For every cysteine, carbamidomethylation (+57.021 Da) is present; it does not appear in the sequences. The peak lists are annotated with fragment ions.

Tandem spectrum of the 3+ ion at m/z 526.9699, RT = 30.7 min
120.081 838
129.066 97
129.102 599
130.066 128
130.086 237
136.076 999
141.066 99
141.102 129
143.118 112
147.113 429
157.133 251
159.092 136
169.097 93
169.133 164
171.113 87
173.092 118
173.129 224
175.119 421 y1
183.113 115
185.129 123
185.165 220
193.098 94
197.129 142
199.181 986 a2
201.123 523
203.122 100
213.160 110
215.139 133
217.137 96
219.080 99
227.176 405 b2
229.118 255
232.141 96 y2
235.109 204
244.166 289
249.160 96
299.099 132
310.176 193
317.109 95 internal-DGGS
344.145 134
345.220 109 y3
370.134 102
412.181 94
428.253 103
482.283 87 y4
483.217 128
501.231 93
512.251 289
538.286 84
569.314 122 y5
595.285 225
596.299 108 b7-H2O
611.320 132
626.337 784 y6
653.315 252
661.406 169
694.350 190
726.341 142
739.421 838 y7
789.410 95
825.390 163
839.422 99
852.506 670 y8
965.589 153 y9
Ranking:
* ILADGGSIIIGSHLGR (confidence 99%)
Elemental formula: C69H119N21O21 | Monoisotopic mass: 1577.8889 Da | Mass error: -0.7 ppm | Cleavages seen: 10 of 15 | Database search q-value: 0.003 | Observed mass: 1577.888 Da

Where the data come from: Proteolysis: trypsin. MS/MS on Q Exactive HF, fragmentation by HCD.